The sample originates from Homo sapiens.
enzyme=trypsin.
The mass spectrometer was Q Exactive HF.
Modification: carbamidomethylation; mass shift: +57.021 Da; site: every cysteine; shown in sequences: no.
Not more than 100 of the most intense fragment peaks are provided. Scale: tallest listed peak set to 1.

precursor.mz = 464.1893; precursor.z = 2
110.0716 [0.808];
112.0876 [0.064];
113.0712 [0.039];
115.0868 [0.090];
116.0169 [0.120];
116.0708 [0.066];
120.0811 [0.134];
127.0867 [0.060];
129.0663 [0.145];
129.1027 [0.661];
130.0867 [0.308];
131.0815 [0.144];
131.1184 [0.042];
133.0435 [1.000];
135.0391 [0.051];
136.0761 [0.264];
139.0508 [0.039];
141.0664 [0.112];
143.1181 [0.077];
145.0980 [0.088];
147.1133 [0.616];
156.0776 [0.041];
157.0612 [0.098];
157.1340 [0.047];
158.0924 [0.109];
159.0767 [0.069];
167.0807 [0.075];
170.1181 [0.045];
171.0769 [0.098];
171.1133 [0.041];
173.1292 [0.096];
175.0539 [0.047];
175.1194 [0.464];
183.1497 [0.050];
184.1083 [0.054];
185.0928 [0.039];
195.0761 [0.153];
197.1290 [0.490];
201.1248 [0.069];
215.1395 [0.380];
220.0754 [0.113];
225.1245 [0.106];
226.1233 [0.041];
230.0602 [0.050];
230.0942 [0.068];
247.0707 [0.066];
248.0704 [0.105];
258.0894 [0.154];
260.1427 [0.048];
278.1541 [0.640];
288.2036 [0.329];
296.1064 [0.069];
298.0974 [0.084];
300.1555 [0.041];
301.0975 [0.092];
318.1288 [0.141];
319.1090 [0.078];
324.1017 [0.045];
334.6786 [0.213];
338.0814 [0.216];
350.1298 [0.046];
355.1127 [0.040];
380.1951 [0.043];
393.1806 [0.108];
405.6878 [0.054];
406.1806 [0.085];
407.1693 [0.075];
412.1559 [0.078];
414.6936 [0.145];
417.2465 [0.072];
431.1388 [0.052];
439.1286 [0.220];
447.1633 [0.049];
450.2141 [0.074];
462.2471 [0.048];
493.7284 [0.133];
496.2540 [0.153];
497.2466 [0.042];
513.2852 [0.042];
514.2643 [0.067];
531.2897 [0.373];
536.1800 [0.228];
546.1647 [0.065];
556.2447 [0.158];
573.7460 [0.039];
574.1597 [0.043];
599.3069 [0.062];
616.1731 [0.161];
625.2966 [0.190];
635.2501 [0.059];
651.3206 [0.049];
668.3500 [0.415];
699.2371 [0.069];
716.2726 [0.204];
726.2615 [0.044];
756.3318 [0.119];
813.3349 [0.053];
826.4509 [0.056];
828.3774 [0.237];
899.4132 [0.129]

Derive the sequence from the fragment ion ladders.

Neutral mass 926.364 Da (precursor m/z 464.1893, 2+).

Reading from the C-terminal end, the y series starts at water plus a proton (19.018):
y1 147.1133: +128.0955 = K
y2 278.1541: +131.0408 = M
y3 393.1806: +115.0265 = D
y4 556.2447: +163.0641 = Y
y5 716.2726: +160.0279 = C(+57.02)
y6 813.3349: +97.0623 = P
Remaining mass between the last y ion and MH+: 114.04 = N

The assignment is NPCYDMK, and calculation gives its mass as 926.363 Da.

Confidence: high, 99%
Labelled peaks: imm C(cam) = 133.0435 | y1-H2O = 129.1027 | y2 = 278.1541 | y1 = 147.1133 | y1-NH3 = 130.0867 | imm Y = 136.0761 | y5 = 716.2726 | y4 = 556.2447 | b2-NH3 = 195.0761 | y3 = 393.1806 | y6++ = 407.1693 | a2 = 184.1083 | y6 = 813.3349 | y2-H2O = 260.1427 | y5-NH3++ = 350.1298 | b3-NH3 = 355.1127